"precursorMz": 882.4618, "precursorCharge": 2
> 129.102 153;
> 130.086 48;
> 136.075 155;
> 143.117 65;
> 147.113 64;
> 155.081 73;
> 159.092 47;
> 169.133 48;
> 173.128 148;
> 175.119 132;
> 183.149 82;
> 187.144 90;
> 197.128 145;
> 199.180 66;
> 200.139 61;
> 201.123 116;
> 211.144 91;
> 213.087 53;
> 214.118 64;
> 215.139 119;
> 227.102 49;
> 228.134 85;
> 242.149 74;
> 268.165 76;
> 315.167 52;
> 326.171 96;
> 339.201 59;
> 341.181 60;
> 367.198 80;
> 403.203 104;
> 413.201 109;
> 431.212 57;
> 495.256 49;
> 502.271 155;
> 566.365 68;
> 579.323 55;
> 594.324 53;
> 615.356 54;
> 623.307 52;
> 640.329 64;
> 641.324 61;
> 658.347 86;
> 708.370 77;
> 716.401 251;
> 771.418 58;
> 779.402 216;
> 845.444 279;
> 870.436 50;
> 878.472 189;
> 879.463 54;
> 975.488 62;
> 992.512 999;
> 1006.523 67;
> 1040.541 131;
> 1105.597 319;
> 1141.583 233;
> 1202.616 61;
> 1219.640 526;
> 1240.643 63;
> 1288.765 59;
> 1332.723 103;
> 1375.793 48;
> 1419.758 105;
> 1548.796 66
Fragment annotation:
ion	m/z
y1	175.119
y3	403.203
y4	502.271
y5	615.356
y6	716.401
y7	845.444
y8	992.512
y9	1105.597
y10	1219.640
y11	1332.723
y12	1419.758
y13	1548.796
b2	215.139
b4	431.212
b7	771.418
y8-NH3	975.488
y10-NH3	1202.616
b2-H2O	197.128
b3-H2O	326.171
b4-H2O	413.201
b6-H2O	640.329
a2	187.144
int(SL-CO)	173.128
int(LN-CO)	200.139
int(SL)	201.123
int(VN)	214.118
int(LN)	228.134
int(SLN)	315.167
Best match: LTESLNIFETIVNNR at M+1 (confidence 0.90)
Mods: none | Chemical formula: C77H127N21O26 | Bonds covered: 12 of 14 | From protein: Guanine nucleotide-binding protein subunit alpha-13 (GNA13, Q14344) | Residues: 265-279 | Neutral mass: 1762.909 Da (M+1 peak) | Order not fixed by the main ion series: L1-T2

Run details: The material is from Homo sapiens. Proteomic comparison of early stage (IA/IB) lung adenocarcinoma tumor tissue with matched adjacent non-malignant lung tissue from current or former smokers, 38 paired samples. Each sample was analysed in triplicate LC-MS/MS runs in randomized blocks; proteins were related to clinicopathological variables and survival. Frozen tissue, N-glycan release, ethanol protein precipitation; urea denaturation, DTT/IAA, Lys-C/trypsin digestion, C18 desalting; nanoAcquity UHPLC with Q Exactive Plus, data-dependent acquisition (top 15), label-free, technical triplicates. Conditions of this sample: material: lung tissue; clinical group: adjacent non-malignant lung tissue; method: nanoLC-MS/MS, Q Exactive Plus, data-dependent, label-free. The protease used was trypsin. The technique used to fragment the peptides was HCD.